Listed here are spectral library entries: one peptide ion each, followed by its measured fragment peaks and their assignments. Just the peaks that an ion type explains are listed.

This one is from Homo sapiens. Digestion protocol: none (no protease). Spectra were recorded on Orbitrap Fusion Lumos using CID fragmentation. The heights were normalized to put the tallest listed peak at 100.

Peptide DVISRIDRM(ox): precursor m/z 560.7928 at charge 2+
187.107(2) a2
258.155(5) y2-64
304.143(2) y2-18
322.153(7) y2
471.279(9) y8-64^2
478.269(6) b8^2
494.273(5) y8-18^2
503.278(15) y8^2
528.792(100) precursor-64^2
684.404(2) b6
776.371(2) y6-17
799.429(18) b7
889.457(2) y7-17
Estimated confidence: secure, 99%